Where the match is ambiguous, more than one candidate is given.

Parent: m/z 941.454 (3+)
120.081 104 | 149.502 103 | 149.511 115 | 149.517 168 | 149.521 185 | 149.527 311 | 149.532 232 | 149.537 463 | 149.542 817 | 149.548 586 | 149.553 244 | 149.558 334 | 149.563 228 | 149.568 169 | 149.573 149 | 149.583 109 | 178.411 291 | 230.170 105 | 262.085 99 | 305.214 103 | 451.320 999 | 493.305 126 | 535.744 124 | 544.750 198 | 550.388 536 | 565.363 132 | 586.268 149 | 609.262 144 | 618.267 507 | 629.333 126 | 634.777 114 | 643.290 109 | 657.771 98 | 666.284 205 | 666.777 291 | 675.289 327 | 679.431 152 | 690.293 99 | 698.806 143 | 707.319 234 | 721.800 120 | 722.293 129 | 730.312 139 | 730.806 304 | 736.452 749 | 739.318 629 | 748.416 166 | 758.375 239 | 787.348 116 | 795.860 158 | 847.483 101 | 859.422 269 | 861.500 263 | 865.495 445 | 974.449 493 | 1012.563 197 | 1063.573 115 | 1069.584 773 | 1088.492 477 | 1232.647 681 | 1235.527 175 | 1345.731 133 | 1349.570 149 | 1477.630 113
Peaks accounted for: y1 = 451.320 | y2 = 550.388 | y3 = 679.431 | y4 = 736.452 | y5 = 865.495 | y6 = 1012.563 | y7 = 1069.584 | y8 = 1232.647 | y9 = 1345.731 | b3 = 629.333 | b4 = 758.375 | b5 = 859.422 | b6 = 974.449 | b7 = 1088.492 | b7++ = 544.750 | b8 = 1235.527 | b8++ = 618.267 | b9 = 1349.570 | b9++ = 675.289 | b10 = 1477.630 | b10++ = 739.318 | b11++ = 795.860 | y5-H2O = 847.483 | b7-H2O++ = 535.744 | b8-H2O++ = 609.262 | b9-H2O++ = 666.284 | b9-NH3++ = 666.777 | b10-H2O++ = 730.312 | b10-NH3++ = 730.806 | b11-NH3++ = 787.348 | int. NM(ox) = 262.085 | imm F = 120.081 | tag ion = 305.214
First choice: (tmtpro)-GNH(ox)ETDNM(ox)NQIYGFEGEVK(tmtpro) [likely, 70%]
Precursor neutral mass: 2821.340 Da

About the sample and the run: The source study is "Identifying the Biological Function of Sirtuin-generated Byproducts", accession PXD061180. The biological material was derived from Homo sapiens. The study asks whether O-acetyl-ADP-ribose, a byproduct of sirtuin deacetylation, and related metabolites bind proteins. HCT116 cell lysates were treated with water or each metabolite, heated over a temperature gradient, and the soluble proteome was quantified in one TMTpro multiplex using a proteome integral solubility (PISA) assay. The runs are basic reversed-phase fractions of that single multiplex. Digestion was done with trypsin. Tandem mass spectra were obtained on Orbitrap Fusion Lumos by means of HCD fragmentation.